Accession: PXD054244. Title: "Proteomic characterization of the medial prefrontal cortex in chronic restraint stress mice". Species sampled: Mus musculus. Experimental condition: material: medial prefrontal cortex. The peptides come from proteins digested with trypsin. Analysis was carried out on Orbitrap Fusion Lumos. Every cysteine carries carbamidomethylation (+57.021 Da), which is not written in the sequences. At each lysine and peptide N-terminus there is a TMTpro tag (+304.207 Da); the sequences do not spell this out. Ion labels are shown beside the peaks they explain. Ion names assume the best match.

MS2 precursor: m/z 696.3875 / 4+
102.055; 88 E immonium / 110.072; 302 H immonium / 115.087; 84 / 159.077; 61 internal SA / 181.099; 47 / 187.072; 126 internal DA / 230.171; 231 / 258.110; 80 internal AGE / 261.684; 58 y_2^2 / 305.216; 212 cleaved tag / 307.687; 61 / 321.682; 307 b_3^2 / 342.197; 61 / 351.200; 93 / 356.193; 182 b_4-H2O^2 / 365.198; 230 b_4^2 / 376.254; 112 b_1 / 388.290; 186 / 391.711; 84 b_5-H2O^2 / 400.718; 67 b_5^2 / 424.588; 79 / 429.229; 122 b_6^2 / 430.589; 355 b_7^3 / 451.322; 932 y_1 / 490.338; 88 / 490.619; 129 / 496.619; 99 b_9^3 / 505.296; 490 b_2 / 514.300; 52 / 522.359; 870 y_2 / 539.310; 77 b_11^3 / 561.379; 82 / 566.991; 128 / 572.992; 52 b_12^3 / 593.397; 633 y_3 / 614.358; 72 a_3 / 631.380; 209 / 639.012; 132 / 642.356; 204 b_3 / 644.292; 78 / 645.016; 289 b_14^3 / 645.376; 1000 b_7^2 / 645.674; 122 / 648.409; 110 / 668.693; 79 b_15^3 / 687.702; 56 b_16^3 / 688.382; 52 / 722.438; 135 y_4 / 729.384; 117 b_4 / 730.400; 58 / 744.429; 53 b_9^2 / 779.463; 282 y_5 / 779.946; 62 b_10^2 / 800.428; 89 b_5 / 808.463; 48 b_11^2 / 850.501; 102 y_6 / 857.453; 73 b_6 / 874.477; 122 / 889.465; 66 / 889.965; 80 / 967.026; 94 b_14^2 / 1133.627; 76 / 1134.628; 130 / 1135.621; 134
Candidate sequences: {"AEHSAGKPTAGTTDAGEAAK": 0.99}
PTMs: only the fixed ones
Formula: C100[13C]21H199N27[15N]6O40
Calculated monoisotopic mass: 2781.5079 Da
Mass error: +4.7 ppm
Matched intensity: 76%
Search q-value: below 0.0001
Source protein: MAP7 domain-containing protein 2 (Map7d2, A2AG50)
Residues whose order the peaks leave open: P8-T9, T13-D14